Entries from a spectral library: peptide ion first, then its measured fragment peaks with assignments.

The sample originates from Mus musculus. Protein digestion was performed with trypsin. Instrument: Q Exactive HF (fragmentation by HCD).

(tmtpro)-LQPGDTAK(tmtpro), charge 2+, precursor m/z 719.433
136.0618	15	?
152.0567	13	?
175.1191	10	?
212.6978	10	?
230.1704	36	?
232.1769	7	?
233.1804	12	?
248.1937	7	?
270.1086	7	internal PGD
304.2309	5	?
305.2144	51	cleaved tag
322.2412	5	?
323.2248	9	?
388.2876	12	?
390.3035	49	a1+
404.2829	6	?
418.2984	100	b1+
435.3252	10	?
451.3199	55	y1+
518.3624	15	a2+
522.3572	18	y2+
546.3573	83	b2+
588.3000	7	?
605.3214	5	?
623.4048	43	y3+
663.3427	7	?
732.3705	5	?
736.3822	5	?
737.3870	6	?
738.3877	7	?
795.4531	8	y5+
815.4578	19	b5+
874.4964	7	y6-H2O+
892.5061	65	y6+
1002.5531	8	y7-H2O+
1003.5386	11	y7-NH3+
1277.6288	5	?
1277.7174	9	?
1281.7322	6	?
1282.7349	10	?
How sure: confident, 99%

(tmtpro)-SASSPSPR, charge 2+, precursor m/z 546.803
136.0618	83	?
140.0819	19	?
152.0568	14	?
157.1086	9	y1-H2O+
158.0925	22	y1-NH3+
175.1191	64	y1+
185.0925	10	?
212.1396	33	?
230.1704	12	?
233.1804	11	?
255.1452	74	y2-NH3+
272.1718	36	y2+
305.2144	15	cleaved tag
312.0493	18	?
321.2092	10	?
322.2213	12	?
323.2249	17	?
330.0597	15	?
392.2469	12	b1+
439.2301	15	y4-NH3+
456.2567	22	y4+
463.2843	10	b2+
485.2059	14	?
506.8207	8	?
543.2885	8	y5+
550.3163	22	b3+
609.3531	8	a4+
619.3372	20	b4-H2O+
637.3476	35	b4+
793.4406	9	a6+
821.4348	19	b6+
863.4346	8	?
902.4500	10	?
914.4390	18	?
920.4622	9	?
931.4611	47	?
932.4599	100	?
935.4707	28	?
936.4767	43	?
938.4787	51	?
How sure: confident, 99%

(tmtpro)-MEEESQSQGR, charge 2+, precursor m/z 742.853
136.0618	100	?
158.0925	23	y1-NH3+
175.1190	33	y1+
216.0981	18	?
230.1703	18	?
232.1405	9	y2+
241.0820	11	?
259.0925	9	?
305.2144	16	cleaved tag
306.0484	12	?
312.0489	12	?
323.2249	12	?
330.0596	20	?
408.2602	13	a1+
425.2387	10	?
436.2549	26	b1+
447.2309	14	y4+
473.2060	22	?
475.2007	22	?
565.2976	26	b2+
575.2891	9	y5+
662.3218	59	y6+
694.3401	25	b3+
791.3647	29	y7+
823.3829	22	b4+
920.4068	27	y8+
1049.4497	12	y9+
1237.5137	9	?
1255.5330	11	?
1306.5360	24	?
1309.5439	10	?
1310.5488	17	?
1311.5544	18	?
1312.5555	35	?
1323.5612	35	?
1324.5610	73	?
1327.5710	33	?
1328.5757	44	?
1329.5792	69	?
1330.5793	72	?
How sure: confident, 99%

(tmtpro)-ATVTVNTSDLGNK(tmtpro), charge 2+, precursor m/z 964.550
138.0549	12	?
141.1023	14	?
152.0567	11	?
169.0972	39	?
213.0872	19	?
230.1704	63	?
233.1804	23	?
240.1343	37	?
241.0821	25	?
298.1034	12	?
305.2143	83	cleaved tag
323.2247	17	?
324.1188	84	?
342.1296	24	?
348.2568	29	a1+
376.2516	59	b1+
388.2879	55	?
395.1562	37	?
413.1657	12	?
433.2731	14	?
434.2570	13	?
451.3200	100	y1+
477.2993	58	b2+
546.3578	18	?
548.3728	17	a3+
549.2842	55	?
558.3575	19	b3-H2O+
565.3629	18	y2+
576.3674	42	b3+
619.4104	19	?
622.3857	30	y3+
647.4418	17	?
659.4051	24	b4-H2O+
662.3686	26	?
677.4152	39	b4+
735.4678	36	y4+
758.4734	18	b5-H2O+
775.4518	15	?
776.4866	13	b5+
1193.6348	14	b9+
How sure: confident, 99%

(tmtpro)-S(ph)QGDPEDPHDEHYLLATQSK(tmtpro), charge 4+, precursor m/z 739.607
136.0758	61	imm Y
227.1027	7	internal PE
230.1136	7	internal TQ
230.1704	19	?
235.1191	13	internal PH
248.1939	9	?
305.2144	22	cleaved tag
324.7036	12	y3-H2O++
337.6753	7	?
342.1295	22	internal DPE
350.1458	11	internal DPH
374.2360	14	?
388.2877	9	?
390.1589	12	?
446.7013	8	?
451.3200	61	y1+
479.1888	23	internal EDPH
502.2941	9	b2-H3PO4+
538.3523	100	y2+
546.7230	10	?
559.3159	7	b3-H3PO4+
560.7204	15	?
588.2529	10	?
616.2477	24	internal PHDEH
649.3835	19	y3-NH3+
666.4110	16	y3+
674.3431	100	b4-H3PO4+
692.3542	14	?
747.3275	9	b11-H3PO4++
767.4585	16	y4+
772.3204	26	b4+
779.3113	16	internal PHDEHY
801.8599	9	?
815.8570	22	b12-H3PO4++
838.4963	9	y5+
864.8453	8	b12++
892.3958	11	?
957.3698	8	?
1015.4657	43	b7-H3PO4+
1113.4432	11	b7+
How sure: confident, 99%